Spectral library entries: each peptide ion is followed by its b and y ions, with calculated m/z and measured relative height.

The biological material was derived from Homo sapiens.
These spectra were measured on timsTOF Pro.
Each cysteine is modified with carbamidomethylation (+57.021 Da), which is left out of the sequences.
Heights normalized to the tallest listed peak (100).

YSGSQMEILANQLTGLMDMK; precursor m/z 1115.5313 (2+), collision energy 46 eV
> 393.180 / 93.95 <y3>
> 395.156 / 100.00 <b4>
> 524.221 / 72.12 <y4>
> 637.305 / 55.18 <y5>
> 694.326 / 47.88 <y6>
> 783.298 / 49.71 <b7>
> 795.374 / 36.96 <y7>
> 896.382 / 48.49 <b8>
> 908.458 / 54.54 <y8>
> 1009.466 / 36.35 <b9>
> 1036.517 / 58.20 <y9>
> 1080.503 / 29.10 <b10>
> 1150.559 / 66.06 <y10>
> 1221.597 / 24.85 <y11>
> 1334.681 / 5.45 <y12>

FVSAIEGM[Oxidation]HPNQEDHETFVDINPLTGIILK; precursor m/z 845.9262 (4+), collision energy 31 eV
> 373.281 / 50.93 <y3>
> 427.789 / 100.00 <y8^2>
> 484.811 / 38.18 <y9^2>
> 543.386 / 27.27 <y5>
> 644.434 / 27.64 <y6>
> 757.518 / 20.73 <y7>
> 854.571 / 39.28 <y8>
> 968.614 / 23.28 <y9>
> 1092.986 / 35.64 <b19^2>
> 1150.500 / 38.18 <b20^2>
> 1207.042 / 18.91 <b21^2>
> 1264.063 / 36.35 <b22^2>

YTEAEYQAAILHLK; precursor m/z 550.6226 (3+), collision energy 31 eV
> 397.256 / 66.26 <y3>
> 465.198 / 39.53 <b4>
> 510.340 / 5.23 <y4>
> 594.241 / 59.86 <b5>
> 623.424 / 34.89 <y5>
> 694.461 / 100.00 <y6>
> 765.498 / 45.34 <y7>
> 1056.620 / 42.43 <y9>
> 1256.700 / 19.76 <y11>

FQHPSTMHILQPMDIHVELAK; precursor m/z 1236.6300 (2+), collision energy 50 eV
> 413.193 / 56.64 <b3>
> 460.277 / 100.00 <y4>
> 597.278 / 42.65 <b5>
> 696.404 / 41.97 <y6>
> 809.488 / 39.16 <y7>
> 829.366 / 44.75 <b7>
> 966.425 / 16.09 <b8>
> 1320.652 / 26.56 <b11>

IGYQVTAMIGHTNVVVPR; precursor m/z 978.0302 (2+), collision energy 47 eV
> 371.240 / 100.00 <y3>
> 462.235 / 78.08 <b4>
> 470.309 / 99.12 <y4>
> 561.303 / 69.29 <b5>
> 662.351 / 79.83 <b6>
> 733.388 / 96.48 <b7>
> 784.468 / 47.36 <y7>
> 864.428 / 28.08 <b8>
> 921.526 / 37.72 <y8>
> 977.512 / 74.56 <b9>
> 978.548 / 48.24 <y9>
> 1091.632 / 30.71 <y10>
> 1222.672 / 59.67 <y11>
> 1293.710 / 40.36 <y12>
> 1386.683 / 8.77 <b13>
> 1394.757 / 57.03 <y13>
> 1584.820 / 28.96 <b15>
> 1683.889 / 19.30 <b16>

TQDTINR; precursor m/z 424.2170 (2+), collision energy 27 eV
> 289.162 / 29.25 <y2>
> 345.140 / 77.64 <b3>
> 402.246 / 34.03 <y3>
> 503.294 / 100.00 <y4>
> 618.321 / 70.21 <y5>
> 746.379 / 55.32 <y6>